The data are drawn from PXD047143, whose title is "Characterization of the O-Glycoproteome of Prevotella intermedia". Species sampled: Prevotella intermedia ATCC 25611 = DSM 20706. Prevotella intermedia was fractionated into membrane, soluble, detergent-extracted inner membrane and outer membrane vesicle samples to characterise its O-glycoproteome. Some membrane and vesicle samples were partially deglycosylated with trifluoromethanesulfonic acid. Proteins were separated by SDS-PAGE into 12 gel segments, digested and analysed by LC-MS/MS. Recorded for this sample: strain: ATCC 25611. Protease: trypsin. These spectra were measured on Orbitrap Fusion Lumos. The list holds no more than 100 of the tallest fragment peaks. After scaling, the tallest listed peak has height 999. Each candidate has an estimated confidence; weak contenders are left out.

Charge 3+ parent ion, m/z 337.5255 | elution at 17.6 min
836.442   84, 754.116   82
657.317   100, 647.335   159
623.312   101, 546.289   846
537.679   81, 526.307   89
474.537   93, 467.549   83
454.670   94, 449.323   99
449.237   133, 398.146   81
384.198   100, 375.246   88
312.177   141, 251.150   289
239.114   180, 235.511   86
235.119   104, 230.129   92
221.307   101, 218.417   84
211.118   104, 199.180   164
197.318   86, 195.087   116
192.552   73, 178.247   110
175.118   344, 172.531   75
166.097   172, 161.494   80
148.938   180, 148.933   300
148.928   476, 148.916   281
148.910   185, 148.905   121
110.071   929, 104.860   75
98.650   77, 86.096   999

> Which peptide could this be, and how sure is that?
IIHTPHHR [0.99]

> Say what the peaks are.
y1 = 175.12, y2 = 312.18, y3 = 449.24, y4 = 546.29, y5 = 647.34, a2 = 199.18, internal-HT-CO = 211.12, internal-PH = 235.12, internal-HT = 239.11, internal-IH = 251.15, Imm-L/I = 86.10, Imm-H = 110.07

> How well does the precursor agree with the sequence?
The m/z calculates to 337.5263, so the error is -2.3 ppm.